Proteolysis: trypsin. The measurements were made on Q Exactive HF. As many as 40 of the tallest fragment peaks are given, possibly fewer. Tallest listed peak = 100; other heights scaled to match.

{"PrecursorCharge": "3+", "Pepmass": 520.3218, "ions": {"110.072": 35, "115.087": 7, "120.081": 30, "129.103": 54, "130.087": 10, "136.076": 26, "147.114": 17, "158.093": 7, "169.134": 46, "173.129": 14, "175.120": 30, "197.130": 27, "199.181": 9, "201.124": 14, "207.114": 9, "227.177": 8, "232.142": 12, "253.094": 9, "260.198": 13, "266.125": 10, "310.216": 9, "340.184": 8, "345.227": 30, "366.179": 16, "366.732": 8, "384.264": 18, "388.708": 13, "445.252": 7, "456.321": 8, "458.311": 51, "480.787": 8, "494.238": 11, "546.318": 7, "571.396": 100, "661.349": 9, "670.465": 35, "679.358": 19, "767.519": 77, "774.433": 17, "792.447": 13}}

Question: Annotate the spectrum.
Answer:
ion	m/z
y5	571.396
y7	767.519
y4	458.311
PV-28 internal	169.134
immonium H	110.072
y6	670.465
y1	175.120
y3	345.227
PV internal	197.130
b6	679.358
y7^2	384.264
b7-18	774.433
b3	366.179
a2	201.124
b7	792.447
y2	232.142
b4	494.238
HQ internal	266.125
LPV internal	310.216
DH internal	253.094
b6-18	661.349
LL-28 internal	199.181
b6^2	340.184
LL internal	227.177
y1-17	158.093
b8^2	445.252

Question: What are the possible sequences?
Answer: IDHQGKLPVLLLGR (99%)

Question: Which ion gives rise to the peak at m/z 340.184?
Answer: That's b6^2 at m/z 340.184, in other words the first 6 residues (IDHQGK), charge 2+.

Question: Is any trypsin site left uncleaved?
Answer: 1, after K6.

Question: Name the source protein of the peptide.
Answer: Serine protease HTRA1 (HTRA1, Q92743), residues 256 to 269.

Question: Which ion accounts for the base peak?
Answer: The peak at m/z 571.396 comes from y5, that is, the last 5 residues (LLLGR), charge 1+.